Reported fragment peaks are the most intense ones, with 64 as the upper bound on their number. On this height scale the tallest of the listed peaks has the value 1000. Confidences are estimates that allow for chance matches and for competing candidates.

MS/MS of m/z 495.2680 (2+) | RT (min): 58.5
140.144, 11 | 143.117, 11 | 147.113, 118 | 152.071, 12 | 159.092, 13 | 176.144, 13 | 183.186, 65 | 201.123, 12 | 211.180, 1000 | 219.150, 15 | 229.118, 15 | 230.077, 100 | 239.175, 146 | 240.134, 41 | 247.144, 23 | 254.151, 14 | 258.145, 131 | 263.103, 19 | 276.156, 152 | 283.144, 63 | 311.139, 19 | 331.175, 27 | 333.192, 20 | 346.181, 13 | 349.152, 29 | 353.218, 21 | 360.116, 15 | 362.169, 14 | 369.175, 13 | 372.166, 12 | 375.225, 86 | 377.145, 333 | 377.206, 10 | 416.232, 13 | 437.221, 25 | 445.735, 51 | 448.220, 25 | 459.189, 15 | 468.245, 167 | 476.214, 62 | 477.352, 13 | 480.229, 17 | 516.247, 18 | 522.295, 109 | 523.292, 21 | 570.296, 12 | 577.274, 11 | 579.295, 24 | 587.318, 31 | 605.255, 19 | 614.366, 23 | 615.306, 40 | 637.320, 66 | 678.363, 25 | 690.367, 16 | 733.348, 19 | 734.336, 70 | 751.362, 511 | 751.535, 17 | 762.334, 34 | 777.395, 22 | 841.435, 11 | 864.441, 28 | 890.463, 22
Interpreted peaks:
ion	m/z
y1	147.11
VE-28 internal	201.12
a2	211.18
FV-28 internal	219.15
VE internal	229.12
ND internal	230.08
b2	239.18
FV internal	247.14
y2-18	258.15
DF internal	263.10
y2	276.16
b3	353.22
DFV internal	362.17
y3	375.23
NDF internal	377.15
b4	468.25
NDFV internal	476.21
y4	522.30
y5	637.32
y6-18	733.35
y6-17	734.34
y6	751.36
y7	864.44
Putative peptide: (+26.02)-VINDFVEK - 60%
Neutral mass: 988.521 Da

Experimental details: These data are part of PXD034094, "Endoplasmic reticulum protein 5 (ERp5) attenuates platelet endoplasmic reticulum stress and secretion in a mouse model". Sample: Mus musculus. Recorded for this sample: genotype: wild type; material: platelet releasate; treatment: thrombin 0.5 U/ml; time: 5 min; sex: male. The protein sample was treated with trypsin for digestion. Precursors were fragmented using HCD; instrument: Q Exactive HF.